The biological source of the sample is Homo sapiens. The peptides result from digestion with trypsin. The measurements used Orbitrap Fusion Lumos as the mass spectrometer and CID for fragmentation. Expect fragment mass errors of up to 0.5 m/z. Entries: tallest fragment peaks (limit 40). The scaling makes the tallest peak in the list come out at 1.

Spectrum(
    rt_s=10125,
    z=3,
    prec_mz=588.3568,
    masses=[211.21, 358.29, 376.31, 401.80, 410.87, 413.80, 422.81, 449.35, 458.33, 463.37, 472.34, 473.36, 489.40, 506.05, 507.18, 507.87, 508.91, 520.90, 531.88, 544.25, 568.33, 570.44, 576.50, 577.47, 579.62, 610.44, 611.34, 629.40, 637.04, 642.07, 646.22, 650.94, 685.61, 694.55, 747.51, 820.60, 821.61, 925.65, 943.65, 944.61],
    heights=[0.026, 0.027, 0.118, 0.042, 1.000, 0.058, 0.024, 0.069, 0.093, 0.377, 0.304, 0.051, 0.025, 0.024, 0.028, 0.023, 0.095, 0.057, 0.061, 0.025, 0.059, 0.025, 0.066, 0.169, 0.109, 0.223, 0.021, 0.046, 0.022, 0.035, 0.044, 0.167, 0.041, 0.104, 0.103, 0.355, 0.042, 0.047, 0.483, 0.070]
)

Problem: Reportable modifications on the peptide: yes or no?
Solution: Yes, modified as follows: a TMT 6/10/11-plex tag on the N-terminus, oxidation on M4 and a TMT 6/10/11-plex tag on K12.

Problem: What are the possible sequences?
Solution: (tmt)-AVVM(ox)TPVPLFSK(tmt)
ID confidence: 0.99

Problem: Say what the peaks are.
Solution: y1-H2O (358.29), y1 (376.31), y5++ (410.87), b6-H2O++ (413.80), b6++ (422.81), y2 (463.37), b7++ (472.34), y7++ (508.91), b8++ (520.90), b9++ (577.47), y3 (610.44), y3 isotope (611.34), b10-H2O++ (642.07), b10++ (650.94), b11-H2O++ (685.61), b11++ (694.55), b5 (747.51), y5 (820.60), y5 isotope (821.61), b7-H2O (925.65), b7 (943.65), b7 isotope (944.61)